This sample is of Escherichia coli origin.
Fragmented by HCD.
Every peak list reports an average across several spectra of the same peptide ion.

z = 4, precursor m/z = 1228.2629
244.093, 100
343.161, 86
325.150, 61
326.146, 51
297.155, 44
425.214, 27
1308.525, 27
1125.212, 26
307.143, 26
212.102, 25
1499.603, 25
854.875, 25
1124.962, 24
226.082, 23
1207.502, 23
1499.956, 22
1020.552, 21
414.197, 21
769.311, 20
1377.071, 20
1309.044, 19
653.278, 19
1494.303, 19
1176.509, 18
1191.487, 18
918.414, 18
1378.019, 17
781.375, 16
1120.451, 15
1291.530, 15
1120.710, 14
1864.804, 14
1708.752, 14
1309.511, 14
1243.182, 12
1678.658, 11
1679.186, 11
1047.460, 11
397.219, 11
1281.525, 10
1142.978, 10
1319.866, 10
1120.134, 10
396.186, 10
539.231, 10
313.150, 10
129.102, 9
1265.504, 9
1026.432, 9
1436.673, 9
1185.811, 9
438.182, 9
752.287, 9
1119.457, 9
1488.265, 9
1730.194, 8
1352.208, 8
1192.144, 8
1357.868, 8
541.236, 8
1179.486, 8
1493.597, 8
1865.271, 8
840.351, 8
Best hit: ENVAPNNVDNN[+0.9840]GVN[+0.9840]TGSGGTMLHSDGSSMNNDGMTKDEEHKNTMC[+57.0215]K (very weak); alternatively ENVAPNN[+0.9840]VDNN[+0.9840]GVNTGSGGTMLHSDGSSMNNDGMTKDEEHKNTMC[+57.0215]K (very weak); alternatively ENVAPNNVDN[+0.9840]N[+0.9840]GVNTGSGGTMLHSDGSSMNNDGMTKDEEHKNTMC[+57.0215]K (very weak); alternatively ENVAPN[+0.9840]NVDNN[+0.9840]GVNTGSGGTMLHSDGSSMNNDGMTKDEEHKNTMC[+57.0215]K (very weak)
The site of the modification is ambiguous.
Fragment assignments for the leading candidate: 244.093 (b2), 343.161 (b3), 325.150 (b3-H2O), 326.146 (int. PNN), 425.214 (int. PNNV), 1308.525 (y23^2), 307.143 (y2), 212.102 (int. PN), 1499.603 (y42^3), 854.875 (y14^2), 226.082 (b2-H2O), 1207.502 (y21^2), 1499.956 (y42^3 13C), 414.197 (b4), 1377.071 (y24^2), 1309.044 (y23^2 13C), 653.278 (y5), 1176.509 (y9), 1191.487 (b24^2), 918.414 (y7), 781.375 (y6), 1291.530 (y10), 1864.804 (y35^2), 1708.752 (y14), 1678.658 (y31^2), 1679.186 (y31^2 13C), 1047.460 (y8), 1319.866 (y37^3), 396.186 (b4-H2O), 539.231 (y4), 129.102 (y1-H2O), 1026.432 (y17^2), 438.182 (y3), 1119.457 (y31^3)